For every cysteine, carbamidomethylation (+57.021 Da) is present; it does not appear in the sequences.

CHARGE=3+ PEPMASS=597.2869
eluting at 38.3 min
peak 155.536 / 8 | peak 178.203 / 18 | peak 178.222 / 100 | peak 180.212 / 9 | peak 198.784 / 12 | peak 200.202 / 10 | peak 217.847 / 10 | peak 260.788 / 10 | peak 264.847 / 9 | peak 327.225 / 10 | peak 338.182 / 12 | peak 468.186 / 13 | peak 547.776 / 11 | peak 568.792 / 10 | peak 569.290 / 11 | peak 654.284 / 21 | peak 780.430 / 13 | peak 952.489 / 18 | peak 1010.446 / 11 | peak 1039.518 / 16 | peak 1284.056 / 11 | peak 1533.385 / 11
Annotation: 338.182 y2+ +YR, 780.430 y5+ +SK[+114.0429]L, 952.489 y7+ +GD, 1039.518 y8+ +S, 568.792 y9++ +P, 654.284 b6+, 468.186 internal HSQD, 569.290 y9++ isotope
Candidates:
1. SVHSQDPSGDSK[+114.0429]LYR | 90%
Molecular formula: C74H116N24O28
Calculated monoisotopic mass: 1788.8391 Da
Precursor mass error: -0.1 ppm
Share of listed intensity explained: 32%
Backbone bonds with an ion: 5 of 14
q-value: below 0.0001
Measured neutral mass: 1788.839 Da
Order not fixed by the main ion series: S1-D6, G9-D10, S11-L13, Y14-R15

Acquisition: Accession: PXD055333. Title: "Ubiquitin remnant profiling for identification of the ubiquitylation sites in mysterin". Organism: Homo sapiens. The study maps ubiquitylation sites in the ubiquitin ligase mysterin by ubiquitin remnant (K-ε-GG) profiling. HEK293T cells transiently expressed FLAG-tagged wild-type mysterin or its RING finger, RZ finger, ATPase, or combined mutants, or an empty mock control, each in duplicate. Sample details: strain: HEK293T; material: cells; genotype: mysterin RING finger mutant (H4014N) overexpression; extract: K-ε-GG ubiquitin remnant peptide enrichment. Proteins were cut into peptides with trypsin. Spectra were recorded on Orbitrap Fusion Lumos using HCD fragmentation.